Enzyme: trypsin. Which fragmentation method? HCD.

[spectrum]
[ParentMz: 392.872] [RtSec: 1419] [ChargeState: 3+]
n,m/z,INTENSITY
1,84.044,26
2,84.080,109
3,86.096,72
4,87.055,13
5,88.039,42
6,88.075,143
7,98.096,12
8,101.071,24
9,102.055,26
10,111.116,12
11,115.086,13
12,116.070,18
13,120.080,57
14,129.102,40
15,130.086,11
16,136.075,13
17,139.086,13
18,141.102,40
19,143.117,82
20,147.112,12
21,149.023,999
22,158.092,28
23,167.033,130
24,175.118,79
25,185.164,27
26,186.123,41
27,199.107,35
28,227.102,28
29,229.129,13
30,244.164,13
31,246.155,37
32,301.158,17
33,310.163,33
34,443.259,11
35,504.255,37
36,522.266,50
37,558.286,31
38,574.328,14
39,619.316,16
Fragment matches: 84.044 is imm. E-H2O, 84.080 is imm. K-NH3, 88.039 is imm. D, 102.055 is imm. E, 120.080 is imm. F, 158.092 is y1-NH3, 175.118 is y1, 186.123 is b1, 229.129 is y2-NH3, 246.155 is y2, 301.158 is y5-H2O²⁺, 310.163 is y5²⁺, 443.259 is b4, 504.255 is y4-H2O, 522.266 is y4, 558.286 is b5, 619.316 is y5
Rank 1: (cam)-KVSADPEFAR
Posterior probability: 80%
Precursor neutral mass: 1175.594 Da